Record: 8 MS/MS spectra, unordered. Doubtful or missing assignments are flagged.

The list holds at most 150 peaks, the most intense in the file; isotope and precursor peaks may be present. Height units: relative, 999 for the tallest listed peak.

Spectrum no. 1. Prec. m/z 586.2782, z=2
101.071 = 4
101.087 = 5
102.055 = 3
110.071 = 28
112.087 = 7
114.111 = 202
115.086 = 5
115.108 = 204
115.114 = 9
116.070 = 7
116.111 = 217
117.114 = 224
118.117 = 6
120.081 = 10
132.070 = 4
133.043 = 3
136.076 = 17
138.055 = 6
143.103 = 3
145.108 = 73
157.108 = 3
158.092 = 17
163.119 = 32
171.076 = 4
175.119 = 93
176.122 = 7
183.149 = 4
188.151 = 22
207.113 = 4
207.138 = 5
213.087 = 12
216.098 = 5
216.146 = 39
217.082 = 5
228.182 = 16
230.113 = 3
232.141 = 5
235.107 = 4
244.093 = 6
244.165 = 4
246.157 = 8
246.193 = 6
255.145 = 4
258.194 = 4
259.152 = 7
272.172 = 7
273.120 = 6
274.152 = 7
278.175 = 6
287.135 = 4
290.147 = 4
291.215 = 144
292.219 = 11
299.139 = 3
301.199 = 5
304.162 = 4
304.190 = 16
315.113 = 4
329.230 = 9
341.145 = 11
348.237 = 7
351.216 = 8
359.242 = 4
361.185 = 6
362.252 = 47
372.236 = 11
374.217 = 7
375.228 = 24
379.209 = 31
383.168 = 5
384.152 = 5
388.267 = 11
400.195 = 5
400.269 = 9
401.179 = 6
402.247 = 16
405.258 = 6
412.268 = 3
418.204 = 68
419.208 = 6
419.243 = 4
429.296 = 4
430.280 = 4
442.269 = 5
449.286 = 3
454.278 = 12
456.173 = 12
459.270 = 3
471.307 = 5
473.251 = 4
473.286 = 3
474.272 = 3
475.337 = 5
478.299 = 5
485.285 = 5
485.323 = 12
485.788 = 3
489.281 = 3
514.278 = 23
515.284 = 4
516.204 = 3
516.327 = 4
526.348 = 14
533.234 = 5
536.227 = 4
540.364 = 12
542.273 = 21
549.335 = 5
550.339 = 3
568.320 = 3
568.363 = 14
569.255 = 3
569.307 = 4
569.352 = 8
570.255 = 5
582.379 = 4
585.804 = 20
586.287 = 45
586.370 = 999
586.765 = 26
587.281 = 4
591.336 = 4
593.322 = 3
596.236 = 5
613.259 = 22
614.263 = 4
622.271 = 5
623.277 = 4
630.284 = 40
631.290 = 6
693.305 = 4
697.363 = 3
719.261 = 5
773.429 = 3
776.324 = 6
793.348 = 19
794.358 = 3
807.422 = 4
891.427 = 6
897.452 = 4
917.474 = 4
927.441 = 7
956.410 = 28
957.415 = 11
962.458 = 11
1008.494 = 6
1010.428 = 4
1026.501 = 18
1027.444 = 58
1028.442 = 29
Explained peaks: 101.071 imm(Q) | 112.087 imm(R-NH3) | 114.111 reporter | 115.108 reporter | 115.114 reporter | 116.111 reporter | 117.114 reporter | 118.117 reporter isotope | 136.076 imm(Y) | 145.108 tag ion | 157.108 y1-H2O | 158.092 y1-NH3 | 175.119 y1 | 176.122 y1 isotope | 188.151 a1 | 216.146 b1 | 273.120 y2-NH3 | 290.147 y2 | 341.145 PDQ internal | 351.216 a2 | 379.209 b2 | 400.195 y3-H2O | 401.179 y3-NH3 | 418.204 y3 | 419.208 y3 isotope | 456.173 PDQD internal | 514.278 a3 | 515.284 a3 isotope | 516.204 y4-NH3 | 533.234 y4 | 542.273 b3 | 613.259 y5-NH3 | 614.263 y5-NH3 isotope | 630.284 y5 | 631.290 y5 isotope | 776.324 y6-NH3 | 793.348 y6 | 794.358 y6 isotope | 956.410 y7 | 957.415 y7 isotope
Suggested sequence: [iTRAQ4plex]-AYYPDQDR - firm
Modifications: an iTRAQ 4-plex tag on the N-terminus | Explained intensity: 42% | Cleavages seen: 7 of 7 | Species: Mus musculus

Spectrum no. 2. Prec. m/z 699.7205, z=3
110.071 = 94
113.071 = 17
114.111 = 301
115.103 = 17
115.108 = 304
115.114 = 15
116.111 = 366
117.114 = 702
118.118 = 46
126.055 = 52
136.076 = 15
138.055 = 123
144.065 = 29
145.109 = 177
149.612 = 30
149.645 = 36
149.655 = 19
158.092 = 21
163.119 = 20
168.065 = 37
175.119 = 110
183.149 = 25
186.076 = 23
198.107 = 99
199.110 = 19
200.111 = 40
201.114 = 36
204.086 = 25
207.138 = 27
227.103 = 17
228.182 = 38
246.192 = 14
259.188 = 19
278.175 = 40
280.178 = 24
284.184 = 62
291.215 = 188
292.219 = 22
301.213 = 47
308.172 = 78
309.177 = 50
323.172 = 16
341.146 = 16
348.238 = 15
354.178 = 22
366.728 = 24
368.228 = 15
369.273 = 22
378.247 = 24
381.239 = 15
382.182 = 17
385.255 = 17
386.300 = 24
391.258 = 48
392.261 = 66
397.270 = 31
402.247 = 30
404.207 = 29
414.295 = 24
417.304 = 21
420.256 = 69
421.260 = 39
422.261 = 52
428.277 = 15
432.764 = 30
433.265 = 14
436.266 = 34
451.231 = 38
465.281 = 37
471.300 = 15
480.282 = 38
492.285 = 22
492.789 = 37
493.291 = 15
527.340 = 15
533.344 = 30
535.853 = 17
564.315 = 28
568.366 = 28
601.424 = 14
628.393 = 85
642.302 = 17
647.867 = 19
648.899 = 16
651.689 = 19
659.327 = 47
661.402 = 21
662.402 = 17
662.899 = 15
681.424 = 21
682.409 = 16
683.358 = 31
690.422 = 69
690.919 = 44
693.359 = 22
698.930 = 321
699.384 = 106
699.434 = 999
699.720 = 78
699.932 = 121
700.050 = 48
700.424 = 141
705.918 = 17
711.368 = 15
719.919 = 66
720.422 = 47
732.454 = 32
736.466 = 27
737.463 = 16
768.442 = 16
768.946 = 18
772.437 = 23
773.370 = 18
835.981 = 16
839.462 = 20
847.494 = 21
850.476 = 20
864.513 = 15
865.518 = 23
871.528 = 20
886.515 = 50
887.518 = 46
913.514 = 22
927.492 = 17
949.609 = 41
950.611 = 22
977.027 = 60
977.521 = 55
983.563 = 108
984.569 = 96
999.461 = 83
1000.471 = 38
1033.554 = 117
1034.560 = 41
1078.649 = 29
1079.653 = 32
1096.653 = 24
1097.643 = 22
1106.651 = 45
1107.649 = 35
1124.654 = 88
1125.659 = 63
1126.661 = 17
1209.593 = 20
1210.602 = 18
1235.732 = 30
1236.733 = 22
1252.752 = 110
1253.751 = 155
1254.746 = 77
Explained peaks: 110.071 imm(H) | 114.111 reporter | 115.103 reporter | 115.108 reporter | 115.114 reporter | 116.111 reporter | 117.114 reporter | 118.118 reporter isotope | 136.076 imm(Y) | 145.109 tag ion | 158.092 y1-NH3 | 175.119 y1 | 200.111 y3²⁺ | 366.728 b4²⁺ | 382.182 y3-NH3 | 436.266 b5-NH3²⁺ | 642.302 y5-NH3 | 659.327 y5 | 683.358 y11²⁺ | 699.720 precursor³⁺ | 700.050 precursor³⁺ isotope | 719.919 b10²⁺ | 720.422 b10²⁺ isotope | 732.454 b4 | 768.442 b11²⁺ | 768.946 b11²⁺ isotope | 773.370 y6 | 871.528 b5-NH3 | 927.492 y14²⁺ | 999.461 y8 | 1000.471 y8 isotope | 1209.593 y10 | 1210.602 y10 isotope
Suggested sequence: [iTRAQ4plex]-VK[iTRAQ4plex]TDRPLPENPYHSR - firm
Modifications: an iTRAQ 4-plex tag on the N-terminus and an iTRAQ 4-plex tag on K2 | Explained intensity: 33% | Cleavages seen: 9 of 14 | Species: Mus musculus

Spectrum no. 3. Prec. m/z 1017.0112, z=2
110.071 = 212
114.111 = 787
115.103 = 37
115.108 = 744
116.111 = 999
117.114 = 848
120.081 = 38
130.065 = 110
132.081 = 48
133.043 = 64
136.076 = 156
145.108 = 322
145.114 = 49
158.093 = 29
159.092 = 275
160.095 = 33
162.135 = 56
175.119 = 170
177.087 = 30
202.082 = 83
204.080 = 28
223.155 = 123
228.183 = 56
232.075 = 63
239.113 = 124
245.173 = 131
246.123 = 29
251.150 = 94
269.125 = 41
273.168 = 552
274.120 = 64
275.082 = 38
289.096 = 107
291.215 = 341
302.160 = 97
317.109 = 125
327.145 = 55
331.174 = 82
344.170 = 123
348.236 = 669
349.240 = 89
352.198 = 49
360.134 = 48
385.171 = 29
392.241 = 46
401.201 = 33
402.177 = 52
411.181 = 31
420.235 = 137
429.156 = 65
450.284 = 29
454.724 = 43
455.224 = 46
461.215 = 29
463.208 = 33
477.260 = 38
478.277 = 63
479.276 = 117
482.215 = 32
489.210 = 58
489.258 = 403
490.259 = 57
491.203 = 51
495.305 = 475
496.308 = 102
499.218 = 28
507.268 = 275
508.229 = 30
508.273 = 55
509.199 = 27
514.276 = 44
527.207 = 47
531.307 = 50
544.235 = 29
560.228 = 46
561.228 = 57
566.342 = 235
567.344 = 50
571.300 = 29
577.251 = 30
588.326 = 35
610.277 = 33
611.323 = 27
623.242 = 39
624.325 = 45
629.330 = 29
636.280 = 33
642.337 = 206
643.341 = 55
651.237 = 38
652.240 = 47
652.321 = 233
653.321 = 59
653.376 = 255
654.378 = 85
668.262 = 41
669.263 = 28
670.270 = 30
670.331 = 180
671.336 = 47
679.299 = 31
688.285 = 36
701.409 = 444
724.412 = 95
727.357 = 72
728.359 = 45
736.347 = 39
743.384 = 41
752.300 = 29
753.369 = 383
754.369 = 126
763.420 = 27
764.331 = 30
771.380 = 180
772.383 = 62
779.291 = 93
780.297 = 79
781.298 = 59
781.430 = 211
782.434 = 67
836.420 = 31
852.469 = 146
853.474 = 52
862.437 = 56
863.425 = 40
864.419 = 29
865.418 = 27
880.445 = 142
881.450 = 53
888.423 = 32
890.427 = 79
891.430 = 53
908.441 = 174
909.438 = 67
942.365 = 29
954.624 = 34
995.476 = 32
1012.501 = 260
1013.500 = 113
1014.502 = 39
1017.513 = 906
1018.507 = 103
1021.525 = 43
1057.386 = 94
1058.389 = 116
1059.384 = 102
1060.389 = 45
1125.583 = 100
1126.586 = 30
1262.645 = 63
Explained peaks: 110.071 imm(H) | 114.111 reporter | 115.103 reporter | 115.108 reporter | 116.111 reporter | 117.114 reporter | 120.081 imm(F) | 133.043 imm(C(cam)) | 136.076 imm(Y) | 145.108 tag ion | 204.080 C[Carbamidomethyl]A-CO internal | 223.155 HI-CO internal | 232.075 C[Carbamidomethyl]A internal | 239.113 TH internal | 245.173 a1 | 251.150 HI internal | 273.168 b1 | 274.120 IC[Carbamidomethyl] internal | 289.096 C[Carbamidomethyl]AG internal | 291.215 y1 | 348.236 y2 | 349.240 y2 isotope | 352.198 THI internal | 360.134 C[Carbamidomethyl]AGA internal | 392.241 a2 | 402.177 YTH internal | 411.181 HIC[Carbamidomethyl] internal | 420.235 b2 | 478.277 y3-NH3 | 479.276 a3 | 482.215 HIC[Carbamidomethyl]A internal | 489.210 SYTH internal | 489.258 b3-H2O | 490.259 b3-H2O isotope | 495.305 y3 | 496.308 y3 isotope | 499.218 FSYT internal | 507.268 b3 | 508.273 b3 isotope | 566.342 y4 | 567.344 y4 isotope | 642.337 a4 | 643.341 a4 isotope | 652.321 b4-H2O | 653.321 b4-H2O isotope | 653.376 y5 | 654.378 y5 isotope | 670.331 b4 | 671.336 b4 isotope | 724.412 y6 | 743.384 a5 | 753.369 b5-H2O | 754.369 b5-H2O isotope | 763.420 y7-H2O | 771.380 b5 | 772.383 b5 isotope | 781.430 y7 | 782.434 y7 isotope | 852.469 y8 | 853.474 y8 isotope | 880.445 a6 | 881.450 a6 isotope | 890.427 b6-H2O | 891.430 b6-H2O isotope | 908.441 b6 | 909.438 b6 isotope | 995.476 y9-NH3 | 1012.501 y9 | 1013.500 y9 isotope | 1014.502 y9 2nd isotope | 1021.525 b7 | 1125.583 y10 | 1126.586 y10 isotope | 1262.645 y11
Suggested sequence: [iTRAQ4plex]-QFSYTHIC[Carbamidomethyl]AGASAFGK[iTRAQ4plex] - firm
Modifications: an iTRAQ 4-plex tag on the N-terminus, carbamidomethylation on C8 and an iTRAQ 4-plex tag on K16 | Explained intensity: 70% | Cleavages seen: 15 of 15 | Species: Mus musculus

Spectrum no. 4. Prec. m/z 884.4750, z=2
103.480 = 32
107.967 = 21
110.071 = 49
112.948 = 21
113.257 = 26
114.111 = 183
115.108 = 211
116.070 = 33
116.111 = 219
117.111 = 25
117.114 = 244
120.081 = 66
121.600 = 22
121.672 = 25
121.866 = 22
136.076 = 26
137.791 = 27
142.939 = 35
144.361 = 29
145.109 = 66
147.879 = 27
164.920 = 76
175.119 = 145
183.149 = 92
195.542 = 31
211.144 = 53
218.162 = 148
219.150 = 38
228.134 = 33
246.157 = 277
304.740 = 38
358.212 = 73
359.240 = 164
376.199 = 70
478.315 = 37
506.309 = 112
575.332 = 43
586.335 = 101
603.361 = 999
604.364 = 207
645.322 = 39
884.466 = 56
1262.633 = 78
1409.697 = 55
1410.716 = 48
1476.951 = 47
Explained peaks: 114.111 reporter | 115.108 reporter | 116.111 reporter | 117.111 reporter | 117.114 reporter | 120.081 imm(F) | 145.109 tag ion | 175.119 y1 | 183.149 PL-CO internal | 211.144 PL internal | 218.162 a1 | 246.157 b1 | 358.212 PLF internal | 359.240 b2 | 376.199 y3-NH3 | 478.315 a3 | 506.309 b3 | 575.332 b4-H2O | 586.335 y5-NH3 | 603.361 y5 | 604.364 y5 isotope | 1262.633 b10 | 1409.697 y12
Suggested sequence: [iTRAQ4plex]-TIFSTLENDPLFAR - good
Modifications: an iTRAQ 4-plex tag on the N-terminus | Explained intensity: 82% | Cleavages seen: 6 of 13 | Species: Mus musculus

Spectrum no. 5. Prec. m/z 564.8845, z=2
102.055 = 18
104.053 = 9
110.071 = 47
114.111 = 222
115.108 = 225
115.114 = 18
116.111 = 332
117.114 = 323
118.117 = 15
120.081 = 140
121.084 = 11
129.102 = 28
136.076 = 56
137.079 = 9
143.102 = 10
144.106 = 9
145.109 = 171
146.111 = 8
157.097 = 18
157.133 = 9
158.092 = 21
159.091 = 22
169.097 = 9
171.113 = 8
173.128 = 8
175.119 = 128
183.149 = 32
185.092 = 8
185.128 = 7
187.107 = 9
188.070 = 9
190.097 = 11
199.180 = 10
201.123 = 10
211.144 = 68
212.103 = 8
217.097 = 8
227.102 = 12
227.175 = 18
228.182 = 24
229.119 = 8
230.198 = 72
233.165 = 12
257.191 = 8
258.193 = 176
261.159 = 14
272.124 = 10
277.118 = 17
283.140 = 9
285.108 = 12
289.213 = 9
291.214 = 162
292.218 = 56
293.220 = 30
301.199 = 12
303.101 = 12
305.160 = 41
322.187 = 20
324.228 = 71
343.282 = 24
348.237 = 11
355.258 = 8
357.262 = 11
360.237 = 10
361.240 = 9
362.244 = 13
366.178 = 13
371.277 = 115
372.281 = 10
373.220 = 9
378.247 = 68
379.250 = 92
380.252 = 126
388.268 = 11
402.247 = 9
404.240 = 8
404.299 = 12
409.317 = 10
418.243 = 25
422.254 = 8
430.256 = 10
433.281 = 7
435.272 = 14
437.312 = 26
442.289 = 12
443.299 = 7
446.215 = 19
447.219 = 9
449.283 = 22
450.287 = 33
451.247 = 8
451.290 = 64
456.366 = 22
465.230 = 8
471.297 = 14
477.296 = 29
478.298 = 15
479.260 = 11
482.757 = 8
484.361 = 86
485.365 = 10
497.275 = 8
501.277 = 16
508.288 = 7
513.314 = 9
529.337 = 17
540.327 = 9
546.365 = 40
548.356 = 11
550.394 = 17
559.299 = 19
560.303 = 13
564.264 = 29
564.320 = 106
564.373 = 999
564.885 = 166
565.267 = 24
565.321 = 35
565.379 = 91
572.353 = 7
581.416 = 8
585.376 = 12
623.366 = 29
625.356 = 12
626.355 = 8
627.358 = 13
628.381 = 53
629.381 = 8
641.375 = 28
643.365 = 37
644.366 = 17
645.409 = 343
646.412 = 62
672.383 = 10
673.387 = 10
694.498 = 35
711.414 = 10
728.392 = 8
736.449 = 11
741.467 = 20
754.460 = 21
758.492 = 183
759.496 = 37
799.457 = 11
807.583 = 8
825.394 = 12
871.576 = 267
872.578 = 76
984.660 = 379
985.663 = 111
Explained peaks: 114.111 reporter | 115.108 reporter | 115.114 reporter | 116.111 reporter | 117.114 reporter | 118.117 reporter isotope | 120.081 imm(F) | 121.084 imm(F) isotope | 145.109 tag ion | 146.111 tag ion isotope | 158.092 y1-NH3 | 175.119 y1 | 183.149 LP-CO internal | 199.180 IL-CO internal | 211.144 LP internal | 227.175 IL internal | 230.198 a1 | 233.165 IF-CO internal | 258.193 b1 | 261.159 IF internal | 305.160 y2-NH3 | 322.187 y2 | 324.228 ILP internal | 343.282 a2 | 371.277 b2 | 372.281 b2 isotope | 418.243 y3-NH3 | 435.272 y3 | 437.312 ILPL internal | 456.366 a3 | 471.297 PLIF internal | 484.361 b3 | 485.365 b3 isotope | 548.356 y4 | 564.885 precursor²⁺ | 581.416 b4 | 628.381 y5-NH3 | 629.381 y5-NH3 isotope | 645.409 y5 | 646.412 y5 isotope | 694.498 b5 | 741.467 y6-NH3 | 758.492 y6 | 759.496 y6 isotope | 807.583 b6 | 871.576 y7 | 872.578 y7 isotope
Suggested sequence: [iTRAQ4plex]-LILPLIFR - firm
Modifications: an iTRAQ 4-plex tag on the N-terminus | Explained intensity: 51% | Cleavages seen: 7 of 7 | Species: Mus musculus

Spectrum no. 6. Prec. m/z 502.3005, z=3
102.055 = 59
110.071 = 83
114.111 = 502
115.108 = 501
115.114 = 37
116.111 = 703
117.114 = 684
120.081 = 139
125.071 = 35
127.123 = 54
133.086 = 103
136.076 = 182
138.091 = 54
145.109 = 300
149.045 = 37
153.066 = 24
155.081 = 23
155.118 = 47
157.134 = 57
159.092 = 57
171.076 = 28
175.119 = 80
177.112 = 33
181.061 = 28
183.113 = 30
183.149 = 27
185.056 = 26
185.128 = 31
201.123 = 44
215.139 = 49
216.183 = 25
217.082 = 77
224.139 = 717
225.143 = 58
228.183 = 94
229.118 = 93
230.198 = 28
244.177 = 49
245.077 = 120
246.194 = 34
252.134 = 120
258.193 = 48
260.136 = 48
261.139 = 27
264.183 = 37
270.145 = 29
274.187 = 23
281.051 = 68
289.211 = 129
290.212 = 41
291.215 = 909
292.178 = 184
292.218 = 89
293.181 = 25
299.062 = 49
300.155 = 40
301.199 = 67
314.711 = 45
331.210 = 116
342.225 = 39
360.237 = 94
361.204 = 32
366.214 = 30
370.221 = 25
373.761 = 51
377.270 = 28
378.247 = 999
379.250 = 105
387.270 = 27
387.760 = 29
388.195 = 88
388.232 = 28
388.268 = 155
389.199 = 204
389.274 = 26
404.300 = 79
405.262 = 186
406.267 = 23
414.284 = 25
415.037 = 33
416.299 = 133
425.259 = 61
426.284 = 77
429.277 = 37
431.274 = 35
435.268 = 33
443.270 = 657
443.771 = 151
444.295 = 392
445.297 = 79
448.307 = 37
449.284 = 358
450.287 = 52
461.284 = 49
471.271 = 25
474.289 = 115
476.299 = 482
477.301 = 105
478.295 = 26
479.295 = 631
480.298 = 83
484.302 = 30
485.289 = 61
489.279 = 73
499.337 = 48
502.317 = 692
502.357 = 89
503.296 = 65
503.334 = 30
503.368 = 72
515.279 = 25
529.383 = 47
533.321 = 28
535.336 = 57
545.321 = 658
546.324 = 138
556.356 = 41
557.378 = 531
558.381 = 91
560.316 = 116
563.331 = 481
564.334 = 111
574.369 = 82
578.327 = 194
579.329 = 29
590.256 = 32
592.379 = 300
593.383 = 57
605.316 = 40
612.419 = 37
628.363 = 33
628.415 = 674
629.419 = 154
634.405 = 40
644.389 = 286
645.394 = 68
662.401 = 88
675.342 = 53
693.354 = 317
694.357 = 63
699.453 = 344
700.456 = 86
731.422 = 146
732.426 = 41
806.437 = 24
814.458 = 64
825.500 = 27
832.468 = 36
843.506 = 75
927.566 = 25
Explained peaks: 102.055 imm(E) | 114.111 reporter | 115.108 reporter | 115.114 reporter | 116.111 reporter | 117.114 reporter | 145.109 tag ion | 216.183 a1 | 244.177 b1 | 274.187 y1-NH3 | 291.215 y1 | 292.218 y1 isotope | 300.155 AID internal | 331.210 b2 | 360.237 y2-H2O | 378.247 y2 | 379.250 y2 isotope | 416.299 a3 | 426.284 b3-H2O | 431.274 y3-H2O | 444.295 b3 | 445.297 b3 isotope | 449.284 y3 | 450.287 y3 isotope | 529.383 a4 | 557.378 b4 | 558.381 b4 isotope | 560.316 y4-H2O | 578.327 y4 | 579.329 y4 isotope | 628.415 b5 | 629.419 b5 isotope | 675.342 y5-H2O | 693.354 y5 | 694.357 y5 isotope | 699.453 b6 | 700.456 b6 isotope | 806.437 y6 | 927.566 b8
Suggested sequence: [iTRAQ4plex]-VSILAAIDEASK[iTRAQ4plex] - firm
Modifications: an iTRAQ 4-plex tag on the N-terminus and an iTRAQ 4-plex tag on K12 | Explained intensity: 45% | Cleavages seen: 11 of 11 | Species: Bos taurus

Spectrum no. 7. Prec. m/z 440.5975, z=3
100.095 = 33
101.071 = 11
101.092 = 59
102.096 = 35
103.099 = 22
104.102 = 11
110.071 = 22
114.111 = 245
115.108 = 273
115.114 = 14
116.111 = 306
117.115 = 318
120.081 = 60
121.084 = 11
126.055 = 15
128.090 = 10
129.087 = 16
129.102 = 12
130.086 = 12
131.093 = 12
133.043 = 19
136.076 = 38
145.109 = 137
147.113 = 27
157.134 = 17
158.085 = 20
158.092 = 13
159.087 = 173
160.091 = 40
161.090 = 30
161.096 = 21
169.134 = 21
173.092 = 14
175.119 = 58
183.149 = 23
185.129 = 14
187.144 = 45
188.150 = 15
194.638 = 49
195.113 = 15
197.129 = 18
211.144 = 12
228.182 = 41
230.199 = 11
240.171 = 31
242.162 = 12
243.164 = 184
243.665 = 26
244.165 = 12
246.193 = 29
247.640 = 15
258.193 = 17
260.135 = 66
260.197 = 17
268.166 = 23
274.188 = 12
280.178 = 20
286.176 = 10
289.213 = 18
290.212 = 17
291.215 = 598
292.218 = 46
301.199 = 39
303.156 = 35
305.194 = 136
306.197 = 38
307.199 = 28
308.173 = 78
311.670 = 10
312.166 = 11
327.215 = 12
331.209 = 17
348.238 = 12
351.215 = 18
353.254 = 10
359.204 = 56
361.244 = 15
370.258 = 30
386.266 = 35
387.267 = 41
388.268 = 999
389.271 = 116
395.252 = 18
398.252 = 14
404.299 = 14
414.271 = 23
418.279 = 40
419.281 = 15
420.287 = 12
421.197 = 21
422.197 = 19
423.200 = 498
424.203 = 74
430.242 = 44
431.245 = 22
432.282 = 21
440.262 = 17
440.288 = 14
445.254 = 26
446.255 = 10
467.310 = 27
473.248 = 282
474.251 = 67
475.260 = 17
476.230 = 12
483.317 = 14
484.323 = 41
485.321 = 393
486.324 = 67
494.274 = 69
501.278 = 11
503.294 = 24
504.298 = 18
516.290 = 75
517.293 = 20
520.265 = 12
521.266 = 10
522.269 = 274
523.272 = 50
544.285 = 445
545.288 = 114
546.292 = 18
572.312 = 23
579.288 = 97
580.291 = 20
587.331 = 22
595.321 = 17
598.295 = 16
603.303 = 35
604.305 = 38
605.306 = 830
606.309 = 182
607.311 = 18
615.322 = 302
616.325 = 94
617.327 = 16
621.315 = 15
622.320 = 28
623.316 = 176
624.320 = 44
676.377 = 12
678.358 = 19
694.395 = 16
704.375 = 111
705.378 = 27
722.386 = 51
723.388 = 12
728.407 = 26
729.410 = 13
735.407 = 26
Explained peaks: 114.111 reporter | 115.108 reporter | 115.114 reporter | 116.111 reporter | 117.115 reporter | 136.076 imm(Y) | 145.109 tag ion | 183.149 LP-CO internal | 194.638 y2²⁺ | 195.113 PP internal | 211.144 LP internal | 243.164 y3²⁺ | 243.665 y3²⁺ isotope | 244.165 y3²⁺ 2nd isotope | 274.188 y1-NH3 | 280.178 a1 | 291.215 y1 | 292.218 y1 isotope | 308.173 b1 | 370.258 y2-H2O | 388.268 y2 | 389.271 y2 isotope | 423.200 b2 | 424.203 b2 isotope | 467.310 y3-H2O | 485.321 y3 | 486.324 y3 isotope | 494.274 a3 | 522.269 b3 | 523.272 b3 isotope | 595.321 a4 | 605.306 b4-H2O | 606.309 b4-H2O isotope | 607.311 b4-H2O 2nd isotope | 623.316 b4 | 624.320 b4 isotope | 694.395 a5 | 704.375 b5-H2O | 705.378 b5-H2O isotope | 722.386 b5 | 723.388 b5 isotope
Suggested sequence: [iTRAQ4plex]-YDVTVLPPK[iTRAQ4plex] - firm
Modifications: an iTRAQ 4-plex tag on the N-terminus and an iTRAQ 4-plex tag on K9 | Explained intensity: 62% | Cleavages seen: 8 of 8 | Species: Mus musculus

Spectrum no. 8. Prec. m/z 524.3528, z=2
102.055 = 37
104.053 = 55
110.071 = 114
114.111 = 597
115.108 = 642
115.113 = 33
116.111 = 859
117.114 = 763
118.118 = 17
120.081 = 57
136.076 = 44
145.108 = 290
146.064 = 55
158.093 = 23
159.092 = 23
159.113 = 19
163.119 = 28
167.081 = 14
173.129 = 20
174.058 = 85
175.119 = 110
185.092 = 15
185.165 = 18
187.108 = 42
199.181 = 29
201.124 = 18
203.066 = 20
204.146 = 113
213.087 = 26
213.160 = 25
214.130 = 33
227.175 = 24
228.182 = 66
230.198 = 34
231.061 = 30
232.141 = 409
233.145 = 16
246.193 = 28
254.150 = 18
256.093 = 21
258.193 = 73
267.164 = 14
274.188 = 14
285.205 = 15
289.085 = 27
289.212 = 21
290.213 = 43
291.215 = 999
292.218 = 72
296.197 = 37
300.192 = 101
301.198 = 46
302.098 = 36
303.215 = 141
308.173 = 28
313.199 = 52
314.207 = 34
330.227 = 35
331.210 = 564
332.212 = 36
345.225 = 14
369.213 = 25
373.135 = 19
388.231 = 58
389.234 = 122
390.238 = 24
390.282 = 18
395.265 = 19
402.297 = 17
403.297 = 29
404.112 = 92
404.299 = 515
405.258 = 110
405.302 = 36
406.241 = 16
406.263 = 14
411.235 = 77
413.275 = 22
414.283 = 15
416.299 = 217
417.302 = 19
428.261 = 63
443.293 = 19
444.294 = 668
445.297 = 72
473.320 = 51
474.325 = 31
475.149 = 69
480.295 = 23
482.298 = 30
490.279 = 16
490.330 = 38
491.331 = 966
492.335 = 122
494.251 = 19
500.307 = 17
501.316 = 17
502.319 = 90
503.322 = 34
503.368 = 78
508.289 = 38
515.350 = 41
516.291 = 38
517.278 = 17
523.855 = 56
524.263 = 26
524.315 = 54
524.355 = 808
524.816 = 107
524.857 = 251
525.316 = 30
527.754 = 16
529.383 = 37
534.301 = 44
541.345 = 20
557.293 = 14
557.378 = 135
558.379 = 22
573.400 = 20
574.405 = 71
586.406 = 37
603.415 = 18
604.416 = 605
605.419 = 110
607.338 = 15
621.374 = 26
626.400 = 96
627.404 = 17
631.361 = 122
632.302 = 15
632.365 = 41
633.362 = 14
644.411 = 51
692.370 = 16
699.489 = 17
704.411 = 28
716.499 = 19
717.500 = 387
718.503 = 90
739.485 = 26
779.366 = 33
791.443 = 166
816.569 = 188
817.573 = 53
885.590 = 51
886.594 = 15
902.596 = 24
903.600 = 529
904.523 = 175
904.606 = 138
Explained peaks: 114.111 reporter | 115.108 reporter | 115.113 reporter | 116.111 reporter | 117.114 reporter | 118.118 reporter isotope | 145.108 tag ion | 173.129 IS-CO internal | 185.165 VI-CO internal | 199.181 II-CO internal | 201.124 IS internal | 204.146 a1 | 213.160 VI internal | 227.175 II internal | 232.141 b1 | 233.145 b1 isotope | 274.188 y1-NH3 | 291.215 y1 | 292.218 y1 isotope | 296.197 IIS-H2O internal | 303.215 a2 | 313.199 b2-H2O | 314.207 IIS internal | 331.210 b2 | 332.212 b2 isotope | 404.299 y2 | 405.302 y2 isotope | 413.275 VIIS internal | 416.299 a3 | 417.302 a3 isotope | 444.294 b3 | 445.297 b3 isotope | 473.320 y3-H2O | 474.325 y3-H2O isotope | 491.331 y3 | 492.335 y3 isotope | 515.350 precursor-H2O²⁺ | 524.355 precursor²⁺ | 524.857 precursor²⁺ isotope | 529.383 a4 | 557.378 b4 | 558.379 b4 isotope | 586.406 y4-H2O | 604.416 y4 | 605.419 y4 isotope | 626.400 b5-H2O | 627.404 b5-H2O isotope | 644.411 b5 | 699.489 y5-H2O | 717.500 y5 | 718.503 y5 isotope | 739.485 b6-H2O | 816.569 y6 | 817.573 y6 isotope
Suggested sequence: [iTRAQ4plex]-SVIISIK[iTRAQ4plex] - tentative; else [iTRAQ4plex]-SVLISLK[iTRAQ4plex] - tentative
Leucine and isoleucine cannot be told apart here.

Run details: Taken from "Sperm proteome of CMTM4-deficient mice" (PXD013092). The sample comes from Mus musculus. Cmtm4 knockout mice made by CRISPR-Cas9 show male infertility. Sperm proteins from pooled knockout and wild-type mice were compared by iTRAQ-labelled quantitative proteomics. The sample: material: sperm; itraq mix: Cmtm4 knockout and wild type. The proteins underwent trypsin digestion. Acquisition instrument: Q Exactive.